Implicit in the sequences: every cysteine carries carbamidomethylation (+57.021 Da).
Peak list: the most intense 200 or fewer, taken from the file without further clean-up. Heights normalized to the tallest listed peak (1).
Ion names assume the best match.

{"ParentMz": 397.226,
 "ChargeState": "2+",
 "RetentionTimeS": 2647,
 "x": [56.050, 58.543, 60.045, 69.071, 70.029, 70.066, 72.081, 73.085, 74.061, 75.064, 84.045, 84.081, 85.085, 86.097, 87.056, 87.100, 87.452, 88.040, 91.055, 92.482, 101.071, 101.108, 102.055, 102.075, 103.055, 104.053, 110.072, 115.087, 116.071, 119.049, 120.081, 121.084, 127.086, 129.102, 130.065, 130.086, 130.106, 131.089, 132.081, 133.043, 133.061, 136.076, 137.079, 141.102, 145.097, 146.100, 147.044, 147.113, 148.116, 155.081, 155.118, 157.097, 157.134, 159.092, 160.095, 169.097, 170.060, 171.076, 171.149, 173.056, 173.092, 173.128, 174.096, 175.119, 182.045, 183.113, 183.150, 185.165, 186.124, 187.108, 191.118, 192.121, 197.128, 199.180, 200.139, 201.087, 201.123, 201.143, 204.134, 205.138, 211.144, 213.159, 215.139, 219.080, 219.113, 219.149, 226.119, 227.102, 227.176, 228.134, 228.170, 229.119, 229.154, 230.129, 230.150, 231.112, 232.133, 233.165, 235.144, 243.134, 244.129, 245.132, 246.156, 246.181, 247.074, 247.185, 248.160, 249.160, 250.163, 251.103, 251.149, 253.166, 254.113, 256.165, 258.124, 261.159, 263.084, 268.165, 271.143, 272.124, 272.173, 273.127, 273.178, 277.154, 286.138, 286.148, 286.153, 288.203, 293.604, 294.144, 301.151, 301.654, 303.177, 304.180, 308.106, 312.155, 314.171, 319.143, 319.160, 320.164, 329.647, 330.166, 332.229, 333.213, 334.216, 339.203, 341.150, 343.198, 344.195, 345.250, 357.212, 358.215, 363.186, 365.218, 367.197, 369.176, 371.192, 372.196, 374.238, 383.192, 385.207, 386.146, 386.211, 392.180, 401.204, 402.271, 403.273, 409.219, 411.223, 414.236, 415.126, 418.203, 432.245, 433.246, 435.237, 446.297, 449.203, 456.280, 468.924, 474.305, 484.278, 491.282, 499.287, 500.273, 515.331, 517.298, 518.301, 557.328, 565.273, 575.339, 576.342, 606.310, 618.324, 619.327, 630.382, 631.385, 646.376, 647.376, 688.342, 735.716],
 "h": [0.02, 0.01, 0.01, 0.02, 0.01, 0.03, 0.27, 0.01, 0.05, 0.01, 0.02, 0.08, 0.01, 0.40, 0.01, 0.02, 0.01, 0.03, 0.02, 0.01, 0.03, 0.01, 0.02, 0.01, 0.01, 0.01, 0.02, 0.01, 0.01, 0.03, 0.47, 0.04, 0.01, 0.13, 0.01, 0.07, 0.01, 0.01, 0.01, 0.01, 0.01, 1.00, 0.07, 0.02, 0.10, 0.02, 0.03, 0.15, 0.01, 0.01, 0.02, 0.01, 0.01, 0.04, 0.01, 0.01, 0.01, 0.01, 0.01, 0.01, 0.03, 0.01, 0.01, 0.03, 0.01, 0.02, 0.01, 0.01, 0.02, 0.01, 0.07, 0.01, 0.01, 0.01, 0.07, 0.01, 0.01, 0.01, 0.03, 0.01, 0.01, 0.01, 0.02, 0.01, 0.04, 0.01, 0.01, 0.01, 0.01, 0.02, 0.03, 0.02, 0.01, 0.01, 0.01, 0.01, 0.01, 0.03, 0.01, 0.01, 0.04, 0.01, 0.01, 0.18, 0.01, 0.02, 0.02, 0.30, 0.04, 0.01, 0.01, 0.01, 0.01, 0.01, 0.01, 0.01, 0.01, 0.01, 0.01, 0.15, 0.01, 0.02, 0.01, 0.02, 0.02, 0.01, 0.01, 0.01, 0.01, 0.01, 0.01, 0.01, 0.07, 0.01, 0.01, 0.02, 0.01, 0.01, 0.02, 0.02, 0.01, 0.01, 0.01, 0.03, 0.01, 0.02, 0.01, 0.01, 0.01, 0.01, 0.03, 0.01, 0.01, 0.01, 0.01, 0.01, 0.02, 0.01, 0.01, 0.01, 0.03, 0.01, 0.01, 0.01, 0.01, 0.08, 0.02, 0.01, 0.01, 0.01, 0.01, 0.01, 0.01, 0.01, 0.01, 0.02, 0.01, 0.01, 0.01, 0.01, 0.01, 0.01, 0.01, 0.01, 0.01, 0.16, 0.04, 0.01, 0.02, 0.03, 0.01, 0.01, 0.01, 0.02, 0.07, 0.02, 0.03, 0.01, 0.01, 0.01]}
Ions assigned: y_1 +K at 147.113, y_2 +V at 246.181, y_3 +V at 345.250, y_4 +G at 402.271, y_5 +D at 517.298, y_6 +L at 630.382, b_2 +YL at 277.154, b_3 +D at 392.180, b_4 +G at 449.203, y_1-H2O at 129.102, y_1-NH3 at 130.086, y_2-H2O at 228.170, y_2-NH3 at 229.154, y_5-H2O at 499.287, y_5-NH3 at 500.273, a_2 at 249.160, internal-GV at 157.097, internal-DG at 173.056, internal-LD-CO at 201.123, internal-LD at 229.119, internal-GVV at 256.165, internal-DGV at 272.124, internal-LDG at 286.138, internal-DGVV at 371.192, internal-LDGV at 385.207, imm. V at 72.081, imm. K-NH3 at 84.081, imm. L/I at 86.097, imm. D at 88.040, imm. K at 101.108, imm. Y at 136.076, imm. V isotope at 73.085, imm. K-NH3 isotope at 85.085, imm. L/I isotope at 87.100, y_1-H2O isotope at 130.106, y_1-NH3 isotope at 131.089, imm. Y isotope at 137.079, y_1 isotope at 148.116, y_2 isotope at 247.185, a_2 isotope at 250.163, internal-DGV isotope at 273.127, internal-DGVV isotope at 372.196, internal-LDGV isotope at 386.211, y_4 isotope at 403.273, y_5 isotope at 518.301, y_6 isotope at 631.385
Candidate: YLDGVVK (confidence 0.98)
Formula: C37H60N8O11 | Monoisotopic mass: 792.4382 Da | Intensity explained: 60% | Bonds covered: 6 of 6 | Observed mass: 792.437 Da | Order not fixed by the main ion series: none

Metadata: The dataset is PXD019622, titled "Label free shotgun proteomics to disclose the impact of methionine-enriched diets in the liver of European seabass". Sampled organism(s): Dicentrarchus labrax. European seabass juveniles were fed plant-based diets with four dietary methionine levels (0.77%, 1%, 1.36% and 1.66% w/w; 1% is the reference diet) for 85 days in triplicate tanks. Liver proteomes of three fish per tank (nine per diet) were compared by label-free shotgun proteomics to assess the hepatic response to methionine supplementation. Experimental condition: material: liver; time: 85 days of feeding. Proteolysis was carried out with trypsin. The experiment used Q Exactive as its mass spectrometer.